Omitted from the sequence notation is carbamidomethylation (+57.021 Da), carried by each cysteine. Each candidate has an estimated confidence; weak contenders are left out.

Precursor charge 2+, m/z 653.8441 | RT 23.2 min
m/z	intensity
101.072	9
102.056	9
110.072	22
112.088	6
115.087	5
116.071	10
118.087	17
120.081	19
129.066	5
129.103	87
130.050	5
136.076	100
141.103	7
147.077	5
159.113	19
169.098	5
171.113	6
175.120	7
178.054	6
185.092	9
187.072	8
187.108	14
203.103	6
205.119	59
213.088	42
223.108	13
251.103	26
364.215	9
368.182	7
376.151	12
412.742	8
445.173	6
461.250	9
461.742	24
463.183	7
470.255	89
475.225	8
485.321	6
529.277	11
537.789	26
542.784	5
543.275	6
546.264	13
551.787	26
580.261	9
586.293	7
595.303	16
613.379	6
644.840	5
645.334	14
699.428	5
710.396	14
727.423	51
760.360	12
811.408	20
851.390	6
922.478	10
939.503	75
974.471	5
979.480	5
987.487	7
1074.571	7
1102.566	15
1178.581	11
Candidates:
* KSLRAGNPDYSV: 99%
Precursor error: +4.5 ppm
Backbone bonds with an ion: 8 of 11
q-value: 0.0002
Fragment annotation: internal AG-CO = 101.07, Imm-R-NH3 = 112.09, y1 = 118.09, internal AG = 129.07, Imm-Y = 136.08, internal PD-CO = 185.09, y2-H2O = 187.11, y2 = 205.12, internal PD = 213.09, internal YS-CO = 223.11, internal YS = 251.10, b7^2 = 364.22, y3 = 368.18, internal PDY = 376.15, b8^2 = 412.74, b9-H2O^2 = 461.25, b9-NH3^2 = 461.74, internal PDYS = 463.18, b9^2 = 470.26, b4 = 485.32, b10-H2O^2 = 542.78, b10-NH3^2 = 543.28, b10^2 = 551.79, y5 = 580.26, b11-H2O^2 = 586.29, b11^2 = 595.30, b6 = 613.38, precursor-H2O^2 = 644.84, precursor-NH3^2 = 645.33, a7 = 699.43, b7-NH3 = 710.40, b7 = 727.42, b9-NH3 = 922.48, b9 = 939.50, a10 = 1074.57, b10 = 1102.57, y11 = 1178.58

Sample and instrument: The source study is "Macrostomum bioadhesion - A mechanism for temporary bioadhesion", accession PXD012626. The specimen is from Macrostomum lignano. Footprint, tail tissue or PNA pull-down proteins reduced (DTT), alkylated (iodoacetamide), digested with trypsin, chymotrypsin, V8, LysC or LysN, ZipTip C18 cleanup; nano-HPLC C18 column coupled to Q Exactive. Recorded for this sample: strain: DV1; material: tail tissue; extract: deglycosylated. The protease here was Lys-N. Tandem mass spectra were obtained on Q Exactive by means of HCD fragmentation.